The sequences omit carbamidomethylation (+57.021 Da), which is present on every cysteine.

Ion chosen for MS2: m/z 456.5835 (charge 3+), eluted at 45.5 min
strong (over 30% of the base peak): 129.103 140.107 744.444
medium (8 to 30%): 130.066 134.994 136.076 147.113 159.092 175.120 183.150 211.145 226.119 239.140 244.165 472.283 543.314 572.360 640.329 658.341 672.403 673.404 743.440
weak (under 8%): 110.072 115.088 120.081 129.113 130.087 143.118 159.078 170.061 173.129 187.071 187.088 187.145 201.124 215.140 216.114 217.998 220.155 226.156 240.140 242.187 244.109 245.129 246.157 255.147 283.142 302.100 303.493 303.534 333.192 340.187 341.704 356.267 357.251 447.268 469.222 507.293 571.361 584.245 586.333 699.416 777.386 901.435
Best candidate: KLPQGWDADLPK (very strong, 99%)
Modifications: none | Monoisotopic mass: 1366.7245 Da | Matched intensity: 28% | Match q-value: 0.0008 | Protein: Transketolase (tkt, A0ABT6TK61) | Location: 341-352 | Precursor neutral mass: 1366.729 Da | Order taken from the database: K1-L2, P3-Q4, G5-W6, A8-D9
Ion assignments: 129.103 is y(1)-H2O+; 130.087 is y(1)-NH3+; 147.113 is y(1)+; 159.092 is W immonium; 226.156 is y(2)-H2O+; 242.187 is b(2)+; 244.165 is y(2)+; 283.142 is PQG internal; 302.100 is DAD internal; 357.251 is y(3)+; 469.222 is PQGW internal; 507.293 is b(5)-NH3+; 543.314 is y(5)+; 584.245 is PQGWD internal; 640.329 is y(6)-H2O+; 658.341 is y(6)+; 901.435 is y(8)+

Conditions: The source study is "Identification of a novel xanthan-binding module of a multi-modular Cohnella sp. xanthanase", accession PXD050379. This one is from Cohnella sp. The sample: strain: 56 VKM B-36720; genome: JAZDQE000000000; material: culture supernatant (secretome); extract: in-gel tryptic digest. Enzyme used for proteolysis: trypsin. Run on Q Exactive HF, fragmented with HCD.